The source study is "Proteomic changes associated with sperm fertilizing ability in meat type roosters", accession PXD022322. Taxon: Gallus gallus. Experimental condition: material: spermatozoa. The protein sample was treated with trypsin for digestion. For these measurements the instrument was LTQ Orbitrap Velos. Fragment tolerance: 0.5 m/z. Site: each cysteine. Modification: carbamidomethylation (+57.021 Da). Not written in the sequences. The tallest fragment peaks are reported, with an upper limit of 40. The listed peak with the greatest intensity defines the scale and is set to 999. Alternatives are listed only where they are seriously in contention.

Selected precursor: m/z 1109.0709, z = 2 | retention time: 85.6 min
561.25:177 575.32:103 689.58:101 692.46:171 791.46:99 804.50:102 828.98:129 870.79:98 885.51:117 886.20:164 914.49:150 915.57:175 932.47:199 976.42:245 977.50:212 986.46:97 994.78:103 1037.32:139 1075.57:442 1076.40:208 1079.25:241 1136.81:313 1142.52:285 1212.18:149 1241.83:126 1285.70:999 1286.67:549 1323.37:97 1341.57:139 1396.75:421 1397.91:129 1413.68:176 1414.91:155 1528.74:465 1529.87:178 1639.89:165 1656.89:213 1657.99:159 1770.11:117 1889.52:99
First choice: ASAFALQDQPIVNAVIDDTTK
Confidence: near certain, 99%
Calculated monoisotopic mass: 2216.1325 Da
Error: -2.4 ppm
Intensity explained: 70%
Backbone bonds with an ion: 10 of 20
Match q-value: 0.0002
From protein: Dihydrolipoyllysine-residue succinyltransferase component of 2-oxoglutarate dehydrogenase complex, mitochondrial (DLST, A0A1D5PQV3)
Taxon: Gallus gallus
Measured neutral mass: 2216.127 Da
Order not shown by the fragments: A1-A3, F4-A5, P10-I11, N13-A14, I16-K21
Peak labels: 561.25 [b6], 692.46 [y6], 791.46 [y7], 804.50 [b8], 828.98 [y15²⁺], 885.51 [y16²⁺], 914.49 [b9-H2O], 932.47 [b9], 976.42 [y9], 994.78 [y18²⁺], 1075.57 [y10], 1076.40 [y10 isotope], 1142.52 [b11], 1285.70 [y12], 1286.67 [y12 isotope], 1396.75 [y13-NH3], 1397.91 [y13-NH3 isotope], 1413.68 [y13], 1528.74 [y14], 1529.87 [y14 isotope], 1639.89 [y15-NH3], 1656.89 [y15], 1657.99 [y15 isotope]